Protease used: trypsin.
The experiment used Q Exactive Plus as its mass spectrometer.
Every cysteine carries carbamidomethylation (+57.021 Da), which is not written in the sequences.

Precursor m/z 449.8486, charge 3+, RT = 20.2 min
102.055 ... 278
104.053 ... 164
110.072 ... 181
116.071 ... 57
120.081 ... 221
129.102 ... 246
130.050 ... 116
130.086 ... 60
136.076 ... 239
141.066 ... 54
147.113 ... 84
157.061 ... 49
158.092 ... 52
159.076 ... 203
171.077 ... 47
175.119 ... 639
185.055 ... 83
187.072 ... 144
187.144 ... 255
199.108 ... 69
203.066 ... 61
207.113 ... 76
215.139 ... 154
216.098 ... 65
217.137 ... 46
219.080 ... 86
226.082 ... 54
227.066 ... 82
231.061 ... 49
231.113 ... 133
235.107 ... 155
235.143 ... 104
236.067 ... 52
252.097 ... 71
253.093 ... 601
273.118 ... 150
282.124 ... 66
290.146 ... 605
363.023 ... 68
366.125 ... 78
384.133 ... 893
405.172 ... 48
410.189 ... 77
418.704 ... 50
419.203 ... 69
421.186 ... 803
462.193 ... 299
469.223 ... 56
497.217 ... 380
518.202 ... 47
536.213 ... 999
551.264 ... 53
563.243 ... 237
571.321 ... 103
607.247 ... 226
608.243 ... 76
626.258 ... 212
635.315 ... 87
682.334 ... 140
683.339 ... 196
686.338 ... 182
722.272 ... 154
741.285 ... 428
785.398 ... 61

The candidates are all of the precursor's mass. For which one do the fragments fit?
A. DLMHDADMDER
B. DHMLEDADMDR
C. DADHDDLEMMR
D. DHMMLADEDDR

B, that is, DHMLEDADMDR. The counts of b and y ions that match are 2 for A, 11 for B, 2 for C and 5 for D.

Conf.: very strong
Peak assignments: y4 (536.213) | b3 (384.133) | y3 (421.186) | y1 (175.119) | y2 (290.146) | b2 (253.093) | b6 (741.285) | b4 (497.217) | imm. E (102.055) | y5 (607.247) | b5 (626.258) | DA-28 internal (159.076) | imm. H (110.072) | imm. M (104.053) | y6 (722.272) | y2-17 (273.118) | DA internal (187.072) | b3-18 (366.125) | b5-18 (608.243) | a4 (469.223) | y1-17 (158.092) | y4-18 (518.202)